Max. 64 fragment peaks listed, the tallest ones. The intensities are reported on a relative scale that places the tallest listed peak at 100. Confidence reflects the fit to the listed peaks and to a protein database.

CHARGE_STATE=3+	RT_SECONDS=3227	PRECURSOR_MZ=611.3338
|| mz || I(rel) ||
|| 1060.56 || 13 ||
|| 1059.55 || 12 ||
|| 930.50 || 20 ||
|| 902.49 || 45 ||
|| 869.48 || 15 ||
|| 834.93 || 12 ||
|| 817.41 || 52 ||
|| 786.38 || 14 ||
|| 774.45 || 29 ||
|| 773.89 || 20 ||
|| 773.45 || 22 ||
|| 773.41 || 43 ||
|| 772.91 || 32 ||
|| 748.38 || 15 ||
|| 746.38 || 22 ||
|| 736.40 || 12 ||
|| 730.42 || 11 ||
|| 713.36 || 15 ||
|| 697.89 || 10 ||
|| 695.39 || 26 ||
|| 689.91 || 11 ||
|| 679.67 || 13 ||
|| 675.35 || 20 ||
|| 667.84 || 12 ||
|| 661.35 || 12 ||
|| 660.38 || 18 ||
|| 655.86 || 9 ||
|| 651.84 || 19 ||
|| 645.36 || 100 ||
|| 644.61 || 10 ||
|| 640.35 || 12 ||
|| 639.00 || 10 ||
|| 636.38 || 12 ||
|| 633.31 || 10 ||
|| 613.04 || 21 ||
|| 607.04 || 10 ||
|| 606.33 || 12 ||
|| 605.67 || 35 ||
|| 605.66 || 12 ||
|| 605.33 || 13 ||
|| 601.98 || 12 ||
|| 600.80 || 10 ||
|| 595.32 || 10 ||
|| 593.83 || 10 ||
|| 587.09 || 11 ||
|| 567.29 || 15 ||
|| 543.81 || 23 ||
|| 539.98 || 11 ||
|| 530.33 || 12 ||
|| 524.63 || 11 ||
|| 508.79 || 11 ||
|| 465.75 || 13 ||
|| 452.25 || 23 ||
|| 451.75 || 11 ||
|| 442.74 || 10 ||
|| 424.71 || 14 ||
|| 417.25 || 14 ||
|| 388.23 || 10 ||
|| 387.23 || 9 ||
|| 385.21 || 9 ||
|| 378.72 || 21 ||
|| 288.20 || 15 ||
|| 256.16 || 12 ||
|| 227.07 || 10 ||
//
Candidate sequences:
1. FREELAALEKDIEIR	0.99
Elemental formula: C81H134N22O26 | Mass error: -2.4 ppm | Matched intensity: 51% | Cleavages seen: 9 of 14 | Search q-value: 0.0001 | Source protein: Polyunsaturated fatty acid lipoxygenase ALOX15 (ALOX15, P27479) | Measured neutral mass: 1830.980 Da
Marked peaks:
* 256.16 = LAA internal
* 288.20 = y(2)
* 378.72 = y(6)-NH3(2+)
* 387.23 = y(6)(2+)
* 417.25 = y(3)
* 442.74 = y(7)-H2O(2+)
* 451.75 = y(7)(2+)
* 465.75 = b(8)(2+)
* 530.33 = y(4)
* 543.81 = y(9)(2+)
* 605.33 = precursor-H2O(3+)
* 605.66 = precursor-NH3(3+)
* 645.36 = y(5)
* 651.84 = b(11)(2+)
* 675.35 = b(5)
* 746.38 = b(6)
* 772.91 = b(13)(2+)
* 773.41 = b(13)(2+) M+1
* 773.45 = y(6)
* 817.41 = b(7)
* 902.49 = y(7)
* 930.50 = b(8)
* 1059.55 = b(9)
* 1060.56 = b(9) M+1

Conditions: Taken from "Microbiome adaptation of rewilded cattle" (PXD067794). organism=Bos taurus. The study examines the gut microbiome of a herd of rewilded cattle foraging on forest plants, grasses and seaweeds, using metagenomics, metaproteomics and plant DNA sequencing. Faecal samples from one collection period were analysed by metaproteomics to see which forages are digested and how microbial functions look. Conditions of this sample: material: feces; setting: rewilded free-ranging herd, forest and coastal foraging; extract: microbial cell protein, in-gel tryptic digest. Digest: trypsin. The data come from timsTOF Pro.